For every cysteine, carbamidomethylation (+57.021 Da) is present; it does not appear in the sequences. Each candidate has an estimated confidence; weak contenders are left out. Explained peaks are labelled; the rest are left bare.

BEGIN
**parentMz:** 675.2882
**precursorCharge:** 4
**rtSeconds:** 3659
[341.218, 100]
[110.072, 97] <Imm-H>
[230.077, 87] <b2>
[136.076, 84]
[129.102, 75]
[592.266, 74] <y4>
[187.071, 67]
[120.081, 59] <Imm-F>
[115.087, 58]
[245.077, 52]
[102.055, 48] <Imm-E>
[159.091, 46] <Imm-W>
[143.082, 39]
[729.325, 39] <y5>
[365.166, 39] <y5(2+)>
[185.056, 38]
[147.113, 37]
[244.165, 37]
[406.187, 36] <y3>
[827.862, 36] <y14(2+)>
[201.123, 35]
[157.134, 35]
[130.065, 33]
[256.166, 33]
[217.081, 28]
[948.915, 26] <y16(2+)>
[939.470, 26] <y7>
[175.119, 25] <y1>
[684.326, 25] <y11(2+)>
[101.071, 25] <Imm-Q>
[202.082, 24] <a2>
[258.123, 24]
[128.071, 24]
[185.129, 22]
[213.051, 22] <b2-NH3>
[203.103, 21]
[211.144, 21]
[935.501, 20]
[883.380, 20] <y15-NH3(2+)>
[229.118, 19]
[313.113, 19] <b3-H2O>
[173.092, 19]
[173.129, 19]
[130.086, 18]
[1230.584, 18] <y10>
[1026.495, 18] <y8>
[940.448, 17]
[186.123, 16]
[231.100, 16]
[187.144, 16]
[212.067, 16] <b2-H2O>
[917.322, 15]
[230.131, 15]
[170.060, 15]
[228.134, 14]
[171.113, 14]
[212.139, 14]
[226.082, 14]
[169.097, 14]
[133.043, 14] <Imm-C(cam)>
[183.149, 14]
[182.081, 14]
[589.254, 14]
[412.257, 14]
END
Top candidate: DNTENDLNQGDDHGFSPLHWACR
Conf.: very strong, 99%
Not ruled out: none
Modifications: only the fixed ones
Molecular formula: C112H160N36O41S
Explained intensity: 41%
From protein: Scaffold protein ILK (ILK, Q13418)
Observed mass: 2697.124 Da
Order not shown by the fragments: D1-N2, T3-L7, N8-Q9, G10-D12, G14-F15, P17-L18, A21-C22

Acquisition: Sample organism: Homo sapiens. Sample details: material: liver tissue; method: LC-MS/MS, Q Exactive HF. Tandem mass spectra were obtained by HCD.